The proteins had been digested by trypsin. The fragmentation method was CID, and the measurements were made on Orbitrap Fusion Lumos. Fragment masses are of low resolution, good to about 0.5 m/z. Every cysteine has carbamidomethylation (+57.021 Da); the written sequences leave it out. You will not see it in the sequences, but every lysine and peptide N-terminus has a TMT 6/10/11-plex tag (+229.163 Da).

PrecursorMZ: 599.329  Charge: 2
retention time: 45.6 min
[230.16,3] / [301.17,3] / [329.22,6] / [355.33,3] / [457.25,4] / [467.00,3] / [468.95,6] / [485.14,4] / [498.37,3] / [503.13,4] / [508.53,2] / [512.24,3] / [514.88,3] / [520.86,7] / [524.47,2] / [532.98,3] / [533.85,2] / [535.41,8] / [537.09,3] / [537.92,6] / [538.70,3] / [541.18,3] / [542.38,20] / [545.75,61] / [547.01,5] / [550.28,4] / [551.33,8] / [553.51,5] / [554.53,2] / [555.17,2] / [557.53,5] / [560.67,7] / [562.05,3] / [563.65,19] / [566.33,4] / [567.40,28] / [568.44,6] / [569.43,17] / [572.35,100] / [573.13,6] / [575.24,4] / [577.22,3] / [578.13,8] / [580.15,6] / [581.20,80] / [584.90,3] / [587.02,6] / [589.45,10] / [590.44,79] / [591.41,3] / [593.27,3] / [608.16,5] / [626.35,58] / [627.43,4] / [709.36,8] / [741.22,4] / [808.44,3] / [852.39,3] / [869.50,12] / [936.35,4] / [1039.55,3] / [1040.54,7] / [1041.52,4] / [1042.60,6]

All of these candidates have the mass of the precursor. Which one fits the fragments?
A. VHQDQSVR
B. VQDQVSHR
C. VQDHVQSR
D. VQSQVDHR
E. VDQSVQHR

Chosen: C (VQDHVQSR). Matched b and y fragment ions: 5 for A, 8 for B, 12 for C, 5 for D and 5 for E.

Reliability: firm, 99%
Peak annotations:
301.17 → a1
329.22 → b1
457.25 → b2
572.35 → b3
590.44 → precursor-H2O++
626.35 → y5
627.43 → y5 13C
709.36 → b4
808.44 → b5
852.39 → y7-NH3
869.50 → y7